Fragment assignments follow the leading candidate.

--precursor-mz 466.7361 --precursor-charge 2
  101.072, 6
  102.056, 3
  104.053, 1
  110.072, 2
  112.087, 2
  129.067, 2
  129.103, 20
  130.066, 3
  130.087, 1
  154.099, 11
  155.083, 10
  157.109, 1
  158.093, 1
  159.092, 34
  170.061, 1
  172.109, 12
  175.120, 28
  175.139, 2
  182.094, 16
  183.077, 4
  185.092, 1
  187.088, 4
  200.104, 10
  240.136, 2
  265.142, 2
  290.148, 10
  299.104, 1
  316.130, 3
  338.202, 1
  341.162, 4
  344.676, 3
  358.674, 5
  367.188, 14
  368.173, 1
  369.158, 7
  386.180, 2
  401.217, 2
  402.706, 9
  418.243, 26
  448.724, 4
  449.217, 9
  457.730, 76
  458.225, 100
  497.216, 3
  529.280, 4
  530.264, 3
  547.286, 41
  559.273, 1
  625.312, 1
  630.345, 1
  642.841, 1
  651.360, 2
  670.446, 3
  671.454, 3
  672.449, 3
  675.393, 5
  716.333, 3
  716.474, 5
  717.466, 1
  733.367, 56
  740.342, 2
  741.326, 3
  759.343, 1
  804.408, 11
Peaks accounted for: y1+ at 175.120 | y2+ at 290.148 | y3+ at 418.243 | y4+ at 547.286 | y5+ at 733.367 | y5++ at 367.188 | y6+ at 804.408 | y6++ at 402.706 | b2+ at 200.104 | b3+ at 386.180 | y1-H2O+ at 157.109 | y1-NH3+ at 158.093 | y3-NH3+ at 401.217 | y4-H2O+ at 529.280 | y4-NH3+ at 530.264 | y4-H2O++ at 265.142 | y5-NH3+ at 716.333 | y5-NH3++ at 358.674 | b2-H2O+ at 182.094 | b2-NH3+ at 183.077 | b3-H2O+ at 368.173 | b3-NH3+ at 369.158 | b4-H2O+ at 497.216 | b5-H2O+ at 625.312 | b6-H2O+ at 740.342 | b6-NH3+ at 741.326 | a1+ at 101.072 | a2+ at 172.109 | prec-H2O++ at 457.730 | prec-NH3++ at 458.225 | int(WE) at 316.130 | E immonium at 102.056 | R-NH3 immonium at 112.087 | W immonium at 159.092
Best match: QAWEKDR
Confidence: 99%
Mods: none
Formula: C40H61N13O13
Monoisotopic mass: 931.4512 Da
Matched intensity: 82%
Cleavages seen: 6 of 6
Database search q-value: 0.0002
Source protein: Phosphomethylpyrimidine synthase (DEACI_0775, A0A8S0Y1Z0)
Position in protein: 367-373
Residues whose order the peaks leave open: none

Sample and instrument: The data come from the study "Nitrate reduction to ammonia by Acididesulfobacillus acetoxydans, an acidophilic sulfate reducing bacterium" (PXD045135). This one is from Acididesulfobacillus acetoxydans. Experimental condition: strain: DSM 29876; material: cells; medium: anoxic basal medium with glycerol and yeast extract; time: mid-exponential phase; treatment: sulfate as electron acceptor (20 mM sulfate). Enzymatic digestion was performed using trypsin. For these measurements the instrument was Orbitrap Exploris 480 and fragmentation was done by HCD.